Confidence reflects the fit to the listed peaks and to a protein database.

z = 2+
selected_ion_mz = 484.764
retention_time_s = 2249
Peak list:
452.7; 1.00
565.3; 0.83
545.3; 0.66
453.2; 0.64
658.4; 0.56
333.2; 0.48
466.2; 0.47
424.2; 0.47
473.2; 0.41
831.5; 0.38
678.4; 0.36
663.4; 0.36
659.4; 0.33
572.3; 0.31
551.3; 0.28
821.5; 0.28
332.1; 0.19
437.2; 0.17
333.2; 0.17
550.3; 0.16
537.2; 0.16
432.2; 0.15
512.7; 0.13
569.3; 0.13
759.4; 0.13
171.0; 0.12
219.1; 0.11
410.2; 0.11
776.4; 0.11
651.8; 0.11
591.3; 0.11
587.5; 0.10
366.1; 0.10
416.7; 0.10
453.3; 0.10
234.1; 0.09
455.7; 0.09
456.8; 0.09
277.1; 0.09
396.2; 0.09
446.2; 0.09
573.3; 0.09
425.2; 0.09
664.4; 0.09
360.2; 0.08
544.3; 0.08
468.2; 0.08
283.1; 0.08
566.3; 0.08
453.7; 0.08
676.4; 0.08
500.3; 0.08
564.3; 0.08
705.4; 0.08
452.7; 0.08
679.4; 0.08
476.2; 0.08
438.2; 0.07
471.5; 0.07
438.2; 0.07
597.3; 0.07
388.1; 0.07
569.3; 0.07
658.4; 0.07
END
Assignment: M(+15.99)YILVWK (fairly high)
Modified residues: oxidation on M1 | Calculated monoisotopic mass: 967.5201 Da | Share of listed intensity explained: 24% | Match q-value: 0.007 | Observed mass: 967.513 Da | Residues the ladder does not order: W6-K7
Assignments:
545.3 → y4
658.4 → y5
333.2 → y2
424.2 → b3
821.5 → y6
537.2 → b4
432.2 → y3
396.2 → a3
425.2 → b3 iso1
283.1 → a2

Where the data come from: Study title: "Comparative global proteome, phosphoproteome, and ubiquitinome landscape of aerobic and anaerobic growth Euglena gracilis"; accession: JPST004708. Taxon: Euglena gracilis. The sample: strain: NIES-48; material: cells; treatment: aerobic; medium: nitrogen-free modified Cramer-Myers medium pH 3.5; extract: K-epsilon-GG ubiquitin remnant peptide enrichment; method: timsTOF HT, 60 min gradient, DDA. The digesting enzyme was trypsin. The fragment scans are low resolution (about ±0.5 m/z).